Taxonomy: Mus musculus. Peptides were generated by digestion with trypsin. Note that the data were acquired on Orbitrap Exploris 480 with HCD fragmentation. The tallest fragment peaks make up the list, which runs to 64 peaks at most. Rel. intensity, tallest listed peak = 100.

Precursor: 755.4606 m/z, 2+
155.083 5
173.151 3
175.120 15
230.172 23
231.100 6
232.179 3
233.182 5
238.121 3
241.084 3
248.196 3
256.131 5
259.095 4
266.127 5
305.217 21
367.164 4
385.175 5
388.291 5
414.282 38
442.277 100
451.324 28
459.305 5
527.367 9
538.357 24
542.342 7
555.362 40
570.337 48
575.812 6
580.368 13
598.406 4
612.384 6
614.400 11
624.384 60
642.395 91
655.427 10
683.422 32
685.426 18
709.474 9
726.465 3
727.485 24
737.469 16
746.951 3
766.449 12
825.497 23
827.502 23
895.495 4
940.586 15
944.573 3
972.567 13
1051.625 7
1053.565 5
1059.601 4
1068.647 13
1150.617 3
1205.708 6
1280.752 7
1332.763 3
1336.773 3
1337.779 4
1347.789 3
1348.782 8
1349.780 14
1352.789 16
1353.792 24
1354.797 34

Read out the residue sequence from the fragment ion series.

Converting the precursor at m/z 755.4606 (2+) to neutral mass gives 1508.907 Da.

The y series goes from the C-terminus, and its starting value is water plus a proton (19.018):
y1 451.324: +432.306 = K(+304.21)
y2 538.357: +87.033 = S
y3 685.426: +147.069 = F
y5 827.502: +142.076 = perhaps A + A
y6 940.586: +113.084 = L/I
y7 1068.647: +128.061 = Q
From the last y ion up to MH+: 441.27 = H with the terminal +304.21

b series from the N-terminal end, starting value H+ (1.007):
b1 442.277: +441.270 = H with the terminal +304.21
b2 570.337: +128.060 = Q
b3 683.422: +113.085 = L/I
b5 825.497: +142.075 = perhaps A + A
b6 972.567: +147.070 = F
b7 1059.601: +87.034 = S
Taking water and the last b ion from MH+ leaves 432.30 = K(+304.21)

These steps get as far as [TMTpro]-HQL[142.075 Da]FSK[TMTpro], leaving the gaps open. Read L as L or I.

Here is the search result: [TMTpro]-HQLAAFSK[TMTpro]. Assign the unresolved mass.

AA weighs 142.074, for the gap of 142.075.
The whole peptide comes to 1508.896 Da, against 1508.907 measured.

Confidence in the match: high
Peak identities:
- 305.217: tag ion
- 414.282: a1
- 442.277: b1
- 451.324: y1
- 538.357: y2
- 542.342: a2
- 570.337: b2
- 655.427: a3
- 683.422: b3
- 685.426: y3
- 746.951: precursor-NH3^2
- 825.497: b5
- 827.502: y5
- 940.586: y6
- 944.573: a6
- 972.567: b6
- 1051.625: y7-NH3
- 1059.601: b7
- 1068.647: y7